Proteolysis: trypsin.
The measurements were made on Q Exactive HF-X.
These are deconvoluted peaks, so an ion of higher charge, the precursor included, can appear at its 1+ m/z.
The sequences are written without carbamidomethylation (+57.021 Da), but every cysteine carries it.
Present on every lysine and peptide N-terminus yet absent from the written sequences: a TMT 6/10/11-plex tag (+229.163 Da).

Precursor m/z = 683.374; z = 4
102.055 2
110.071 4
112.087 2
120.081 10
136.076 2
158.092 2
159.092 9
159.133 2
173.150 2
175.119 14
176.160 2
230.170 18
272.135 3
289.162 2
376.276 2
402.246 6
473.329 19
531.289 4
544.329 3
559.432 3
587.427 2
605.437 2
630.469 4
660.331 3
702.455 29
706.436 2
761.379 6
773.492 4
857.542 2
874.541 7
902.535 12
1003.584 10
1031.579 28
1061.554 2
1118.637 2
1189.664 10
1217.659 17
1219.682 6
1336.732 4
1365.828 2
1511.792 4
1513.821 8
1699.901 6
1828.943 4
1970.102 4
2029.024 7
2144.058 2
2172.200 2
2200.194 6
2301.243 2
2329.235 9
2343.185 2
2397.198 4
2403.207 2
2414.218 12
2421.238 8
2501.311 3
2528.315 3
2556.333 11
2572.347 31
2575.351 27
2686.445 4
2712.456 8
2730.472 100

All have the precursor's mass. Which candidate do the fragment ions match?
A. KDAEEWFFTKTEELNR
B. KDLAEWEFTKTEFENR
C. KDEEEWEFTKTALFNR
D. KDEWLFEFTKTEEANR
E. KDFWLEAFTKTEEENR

A = KDAEEWFFTKTEELNR.

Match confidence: high
Assignments:
immonium E 102.055
immonium R-17 112.087
immonium F 120.081
y1-17 158.092
immonium W 159.092
y1 175.119
cleaved tag 230.170
y2-17 272.135
y2 289.162
y3 402.246
y4 531.289
a1 559.432
b1 587.427
y5 660.331
b2 702.455
y6 761.379
b3 773.492
a4 874.541
b4 902.535
a5 1003.584
b5 1031.579
y7 1118.637
a6 1189.664
b6 1217.659
y8 1219.682
b8 1511.792
y10 1513.821
y11 1699.901
y12 1828.943
b10 1970.102
y14 2029.024
y15 2144.058
a12 2172.200
b12 2200.194
a13 2301.243
b13 2329.235
p 2730.472